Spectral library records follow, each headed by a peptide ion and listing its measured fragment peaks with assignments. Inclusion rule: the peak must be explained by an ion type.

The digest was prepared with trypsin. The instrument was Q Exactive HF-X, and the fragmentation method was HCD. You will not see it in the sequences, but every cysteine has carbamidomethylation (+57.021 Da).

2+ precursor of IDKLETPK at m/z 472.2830
102.06 ... 8% = E immonium
129.10 ... 100% = y1-H2O
130.09 ... 13% = y1-NH3
147.12 ... 21% = y1
201.13 ... 34% = a2
226.16 ... 5% = y2-H2O
229.12 ... 25% = b2
244.17 ... 29% = y2
345.22 ... 13% = y3
349.71 ... 8% = y6-NH3^2+
358.23 ... 27% = y6^2+
415.74 ... 25% = y7^2+
456.26 ... 5% = y4-H2O
463.28 ... 20% = parent-H2O^2+
470.30 ... 6% = b4
474.26 ... 12% = y4
587.35 ... 34% = y5
715.45 ... 25% = y6
830.48 ... 34% = y7
Confidence: 0.99

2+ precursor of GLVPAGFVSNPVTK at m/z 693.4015
120.08 ... 5% = F immonium
129.10 ... 5% = y1-H2O
130.09 ... 2% = y1-NH3
143.12 ... 17% = a2
147.12 ... 8% = y1
171.12 ... 35% = b2
226.12 ... 14% = int. PAG
248.16 ... 12% = y2
268.17 ... 3% = int. VPA
270.19 ... 13% = b3
325.19 ... 3% = int. VPAG
373.19 ... 17% = int. PAGF
444.29 ... 18% = y4
472.26 ... 10% = int. PAGFV
549.81 ... 2% = y11-H2O^2+
558.34 ... 5% = y5
558.81 ... 100% = y11^2+
608.35 ... 8% = y12^2+
645.37 ... 24% = y6
744.44 ... 24% = y7
891.50 ... 9% = y8
948.53 ... 42% = y9
1019.57 ... 24% = y10
1116.62 ... 57% = y11
Confidence: 0.99